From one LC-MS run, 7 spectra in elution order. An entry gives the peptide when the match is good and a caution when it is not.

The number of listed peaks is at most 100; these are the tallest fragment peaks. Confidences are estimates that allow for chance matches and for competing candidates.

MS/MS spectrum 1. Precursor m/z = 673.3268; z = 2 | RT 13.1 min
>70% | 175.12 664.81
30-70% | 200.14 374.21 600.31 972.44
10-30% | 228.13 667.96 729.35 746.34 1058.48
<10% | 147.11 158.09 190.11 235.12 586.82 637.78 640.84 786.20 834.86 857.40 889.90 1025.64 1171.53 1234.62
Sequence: NLTRDEQN[Deamidated]AQR
Confidence: 0.98
Peak labels: 158.09: y(1)-NH3, 175.12: y(1), 200.14: a(2), 228.13: b(2), 374.21: y(3), 600.31: b(5), 664.81: precursor-NH3++, 729.35: b(6), 746.34: y(6), 857.40: b(7), 972.44: b(8), 1171.53: b(10)

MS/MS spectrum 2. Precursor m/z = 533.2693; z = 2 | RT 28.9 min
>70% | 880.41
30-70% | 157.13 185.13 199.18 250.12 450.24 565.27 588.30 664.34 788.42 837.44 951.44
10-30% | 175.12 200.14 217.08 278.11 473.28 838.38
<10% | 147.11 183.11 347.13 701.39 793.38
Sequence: NYSIN[Deamidated]ANLR
Confidence: 0.98
Peak labels: 175.12: y(1), 250.12: a(2), 278.11: b(2), 347.13: b(3)-H2O, 473.28: y(4), 588.30: y(5), 701.39: y(6), 788.42: y(7)

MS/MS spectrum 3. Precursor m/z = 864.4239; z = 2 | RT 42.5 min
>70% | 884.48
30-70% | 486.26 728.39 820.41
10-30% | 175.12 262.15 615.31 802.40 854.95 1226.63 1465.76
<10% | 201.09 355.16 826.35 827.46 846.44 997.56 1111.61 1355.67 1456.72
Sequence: EAATEN[Deamidated]NIGVLEPVDR
Confidence: 0.90
Lower-ranked matches: EAATENN[Deamidated]IGVLEPVDR, 0.10
The fragments leave the site open.
Peak labels, assuming the first: 175.12: y(1), 201.09: b(2), 355.16: b(4)-H2O, 486.26: y(4), 615.31: y(5), 728.39: y(6), 826.35: b(8)-H2O, 827.46: y(7), 884.48: y(8), 997.56: y(9), 1111.61: y(10), 1226.63: y(11), 1355.67: y(12), 1456.72: y(13)

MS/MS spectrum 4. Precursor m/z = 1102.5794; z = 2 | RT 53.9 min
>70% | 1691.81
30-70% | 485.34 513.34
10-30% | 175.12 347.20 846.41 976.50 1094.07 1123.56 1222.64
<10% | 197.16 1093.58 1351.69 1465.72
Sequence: KITGLPENQ[Deamidated]VFGSGTVLDTAR
Confidence: 0.70
Lower-ranked matches: KITGLPEN[Deamidated]QVFGSGTVLDTAR, 0.20
The fragments leave the site open.
Peak labels, assuming the first: 175.12: y(1), 347.20: y(3), 485.34: a(5), 513.34: b(5), 846.41: y(16)++, 976.50: y(10), 1093.58: precursor-H2O++, 1094.07: precursor-NH3++, 1123.56: y(11), 1222.64: y(12), 1351.69: y(13), 1465.72: y(14), 1691.81: y(16)

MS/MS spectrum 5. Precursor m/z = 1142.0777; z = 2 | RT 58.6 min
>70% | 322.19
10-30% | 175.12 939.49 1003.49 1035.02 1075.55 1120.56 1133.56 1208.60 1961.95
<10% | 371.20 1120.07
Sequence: VDRPTPLQWN[Deamidated]QAIQTPDFR
Confidence: 0.90
Peak labels: 175.12: y(1), 322.19: y(2), 371.20: b(3), 1035.02: y(17)++, 1075.55: y(9), 1133.56: precursor-NH3++, 1208.60: b(10), 1961.95: b(17)

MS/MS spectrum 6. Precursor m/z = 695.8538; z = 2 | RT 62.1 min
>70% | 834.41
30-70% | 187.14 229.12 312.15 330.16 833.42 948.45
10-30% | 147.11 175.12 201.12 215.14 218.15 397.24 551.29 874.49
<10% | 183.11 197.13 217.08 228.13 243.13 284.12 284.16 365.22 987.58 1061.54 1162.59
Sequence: LDTIN[Deamidated]PGQWFAK
Confidence: 0.50
Lower-ranked matches: LDTINPGQ[Deamidated]WFAK, 0.45
The fragments leave the site open.
Peak labels, assuming the first: 147.11: y(1), 187.14: internal TI-CO, 197.13: internal TI-H2O, 201.12: a(2), 215.14: internal TI, 217.08: internal DT, 218.15: y(2), 229.12: b(2), 312.15: b(3)-H2O, 330.16: b(3), 365.22: y(3), 551.29: y(4), 833.42: y(7), 948.45: y(8), 1061.54: y(9), 1162.59: y(10)

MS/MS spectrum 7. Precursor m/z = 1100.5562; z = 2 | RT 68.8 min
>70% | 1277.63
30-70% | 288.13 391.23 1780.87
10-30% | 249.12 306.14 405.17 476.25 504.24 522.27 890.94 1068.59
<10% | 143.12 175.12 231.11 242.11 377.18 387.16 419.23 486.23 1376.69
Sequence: FTGIPGSYVPLSETIDAFER picked at isotope +1
Confidence: 0.90
Peak labels: 175.12: y(1), 231.11: b(2)-H2O, 242.11: internal PGS, 249.12: b(2), 288.13: b(3)-H2O, 306.14: b(3), 391.23: a(4), 405.17: internal PGSY, 419.23: b(4), 504.24: internal PGSYV, 522.27: y(4), 890.94: y(16)++, 1277.63: y(11), 1376.69: y(12), 1780.87: y(16)

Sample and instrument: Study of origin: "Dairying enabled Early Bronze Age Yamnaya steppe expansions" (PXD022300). Ancient dental calculus from individuals of the western Eurasian steppe, from the Eneolithic to the Late Bronze Age, was analysed by shotgun palaeoproteomics. The aim was to detect dietary milk proteins and their animal source, and to test whether dairying began at the start of the Early Bronze Age. Each run is one individual's calculus extract. Sample details: organism: Homo sapiens; material: dental calculus (ancient). The protein sample was treated with trypsin for digestion. Instrument used: Q Exactive HF.